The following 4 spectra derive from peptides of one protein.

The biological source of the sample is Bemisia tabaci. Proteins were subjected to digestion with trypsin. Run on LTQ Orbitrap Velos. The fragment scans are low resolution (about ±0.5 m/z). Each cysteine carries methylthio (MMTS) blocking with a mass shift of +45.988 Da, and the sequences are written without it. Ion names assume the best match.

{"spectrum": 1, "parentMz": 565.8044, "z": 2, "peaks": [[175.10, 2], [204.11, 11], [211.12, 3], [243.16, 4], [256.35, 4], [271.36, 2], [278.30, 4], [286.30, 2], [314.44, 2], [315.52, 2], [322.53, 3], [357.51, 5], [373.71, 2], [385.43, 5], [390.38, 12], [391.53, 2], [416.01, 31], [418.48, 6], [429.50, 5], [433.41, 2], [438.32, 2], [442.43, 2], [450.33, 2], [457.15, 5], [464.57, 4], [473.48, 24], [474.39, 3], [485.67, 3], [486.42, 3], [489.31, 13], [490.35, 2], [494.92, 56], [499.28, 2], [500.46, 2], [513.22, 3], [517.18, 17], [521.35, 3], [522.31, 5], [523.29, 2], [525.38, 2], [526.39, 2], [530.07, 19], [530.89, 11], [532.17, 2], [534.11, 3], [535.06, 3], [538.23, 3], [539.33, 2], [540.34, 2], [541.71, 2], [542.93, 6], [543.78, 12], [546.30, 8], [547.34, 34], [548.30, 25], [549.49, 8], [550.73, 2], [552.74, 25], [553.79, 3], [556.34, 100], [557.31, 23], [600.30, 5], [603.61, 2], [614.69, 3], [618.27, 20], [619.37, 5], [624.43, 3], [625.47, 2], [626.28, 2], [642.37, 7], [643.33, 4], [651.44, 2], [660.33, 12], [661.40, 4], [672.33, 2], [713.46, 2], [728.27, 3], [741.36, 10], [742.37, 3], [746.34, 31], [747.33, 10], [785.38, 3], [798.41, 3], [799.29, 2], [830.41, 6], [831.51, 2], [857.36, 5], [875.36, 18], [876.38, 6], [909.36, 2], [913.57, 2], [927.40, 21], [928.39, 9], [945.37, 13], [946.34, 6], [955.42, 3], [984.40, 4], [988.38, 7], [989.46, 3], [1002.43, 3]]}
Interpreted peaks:
  204.11 y(2) +GK
  489.31 y(5) +VGE
  618.27 y(6) +E
  746.34 y(7) +K
  875.36 y(8) +E
  494.92 y(9)^2 +L
  513.22 b(5)
  642.37 b(6) +E
  741.36 b(7) +V
  798.41 b(8) +G
  927.40 b(9) +E
  984.40 b(10) +G
  600.30 y(6)-18
  857.36 y(8)-18
  909.36 b(9)-18
  556.34 parent-18^2
  490.35 y(5) iso1
  619.37 y(6) iso1
  742.37 b(7) iso1
  747.33 y(7) iso1
  876.38 y(8) iso1
  928.39 b(9) iso1
Best candidate: AALEKEVGEGK
Assignment confidence: confident

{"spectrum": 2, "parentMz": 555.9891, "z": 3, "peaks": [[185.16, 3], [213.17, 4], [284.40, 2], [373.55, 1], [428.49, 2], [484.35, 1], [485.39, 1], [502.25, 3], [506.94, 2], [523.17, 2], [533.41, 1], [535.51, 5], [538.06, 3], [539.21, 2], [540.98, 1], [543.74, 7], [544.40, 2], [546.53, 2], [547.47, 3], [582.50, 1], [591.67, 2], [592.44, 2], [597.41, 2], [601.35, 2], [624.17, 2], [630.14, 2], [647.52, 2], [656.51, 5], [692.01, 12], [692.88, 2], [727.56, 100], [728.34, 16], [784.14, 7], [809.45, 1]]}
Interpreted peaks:
  502.25 y(4)
  506.94 y(9)^2
  535.51 y(10)^2 +G
  656.51 y(12)^2 +EL
  692.01 y(13)^2 +A
  727.56 y(14)^2 +A
  784.14 y(15)^2 +L
  213.17 b(2) +VL
  185.16 a(2)
Best candidate: VLAAELGGPEKVEVVR
Assignment confidence: confident

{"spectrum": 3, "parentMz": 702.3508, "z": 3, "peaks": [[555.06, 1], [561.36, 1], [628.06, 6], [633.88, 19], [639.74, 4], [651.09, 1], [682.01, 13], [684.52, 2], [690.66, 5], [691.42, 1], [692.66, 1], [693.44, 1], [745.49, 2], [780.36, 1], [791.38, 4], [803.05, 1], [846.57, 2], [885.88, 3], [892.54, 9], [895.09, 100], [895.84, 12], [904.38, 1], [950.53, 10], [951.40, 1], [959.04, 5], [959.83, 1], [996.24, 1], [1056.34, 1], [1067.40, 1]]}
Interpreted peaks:
  791.38 y(7)
  846.57 y(15)^2
  895.09 y(16)^2 +P
  959.04 y(17)^2 +Q
  639.74 y(17)^3
  885.88 y(16)-18^2
  633.88 y(17)-18^3
Best candidate: TSQPSDTAHIYLTEVESVK
Assignment confidence: confident

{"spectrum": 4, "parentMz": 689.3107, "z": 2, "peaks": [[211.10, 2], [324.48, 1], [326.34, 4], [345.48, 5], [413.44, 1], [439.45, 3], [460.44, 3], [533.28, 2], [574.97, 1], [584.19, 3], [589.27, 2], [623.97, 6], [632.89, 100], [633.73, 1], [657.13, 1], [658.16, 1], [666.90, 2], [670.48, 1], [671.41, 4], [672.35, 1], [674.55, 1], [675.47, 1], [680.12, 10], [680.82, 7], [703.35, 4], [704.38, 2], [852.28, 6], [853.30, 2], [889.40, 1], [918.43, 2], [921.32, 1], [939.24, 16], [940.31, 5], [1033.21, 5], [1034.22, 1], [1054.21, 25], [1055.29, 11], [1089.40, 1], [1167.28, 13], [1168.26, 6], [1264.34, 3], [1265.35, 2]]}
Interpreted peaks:
  460.44 y(4)
  589.27 y(5) +E
  703.35 y(6) +N
  852.28 y(7) +C
  939.24 y(8) +S
  1054.21 y(9) +D
  1167.28 y(10) +I
  584.19 y(10)^2
  1264.34 y(11) +P
  632.89 y(11)^2
  439.45 b(4)
  1033.21 b(9)
  623.97 y(11)-18^2
  680.12 parent-18^2
  704.38 y(6) iso1
  853.30 y(7) iso1
  940.31 y(8) iso1
  1034.22 b(9) iso1
  1055.29 y(9) iso1
  1168.26 y(10) iso1
  1265.35 y(11) iso1
Best candidate: IPIDSCNEDAVR
Assignment confidence: confident

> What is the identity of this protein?
RRM domain-containing protein (BEMITA_LOCUS11264, A0A9P0F7E3).

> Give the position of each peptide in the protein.
VLAAELGGPEKVEVVR (208-223), TSQPSDTAHIYLTEVESVK (230-248), IPIDSCNEDAVR (286-297), AALEKEVGEGK (298-308).

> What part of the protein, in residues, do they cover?
11% coverage, from 58 of 549 residues.